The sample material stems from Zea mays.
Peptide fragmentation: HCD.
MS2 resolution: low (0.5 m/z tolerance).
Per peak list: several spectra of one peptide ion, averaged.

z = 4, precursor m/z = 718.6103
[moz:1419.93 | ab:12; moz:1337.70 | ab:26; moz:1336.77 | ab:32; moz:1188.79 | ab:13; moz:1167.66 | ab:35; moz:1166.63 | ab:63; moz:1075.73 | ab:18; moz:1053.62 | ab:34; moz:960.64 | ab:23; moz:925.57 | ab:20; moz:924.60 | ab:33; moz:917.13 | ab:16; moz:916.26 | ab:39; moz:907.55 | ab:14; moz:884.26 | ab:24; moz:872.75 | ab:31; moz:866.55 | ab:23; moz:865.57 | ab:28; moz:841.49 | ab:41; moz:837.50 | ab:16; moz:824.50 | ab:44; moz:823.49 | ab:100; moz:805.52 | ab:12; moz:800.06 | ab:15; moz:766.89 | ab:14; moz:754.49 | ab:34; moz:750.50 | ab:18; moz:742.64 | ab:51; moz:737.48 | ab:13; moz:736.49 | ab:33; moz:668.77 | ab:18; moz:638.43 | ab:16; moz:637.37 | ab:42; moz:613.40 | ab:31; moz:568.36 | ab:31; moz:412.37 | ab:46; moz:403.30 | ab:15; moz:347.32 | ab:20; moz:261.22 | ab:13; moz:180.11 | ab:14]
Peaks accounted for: [(347.32, "y3"), (613.40, "y5"), (750.50, "y6"), (837.50, "y7"), (924.60, "y8"), (1053.62, "y9"), (1166.63, "y10"), (1336.77, "y12"), (742.64, "y13²⁺"), (872.75, "y15²⁺"), (916.26, "y16²⁺"), (568.36, "b5"), (754.49, "b7"), (841.49, "b8"), (637.37, "b6-H2O"), (736.49, "b7-H2O"), (823.49, "b8-H2O"), (737.48, "b7-H2O isotope"), (824.50, "b8-H2O isotope"), (925.57, "y8 isotope"), (1167.66, "y10 isotope"), (1337.70, "y12 isotope")]
Likeliest peptide: HLTTDSVSLSSFIM(ox)GILESSHHESLK, probability 99%
Mods: oxidation on M14
Calculated monoisotopic mass: 2870.4120 Da
Cleavages seen: 14 of 25
Residues whose order the peaks leave open: H1-D5, S6-V7, L9-S10, F12-I13, G15-I16, H22-E23, S24-K26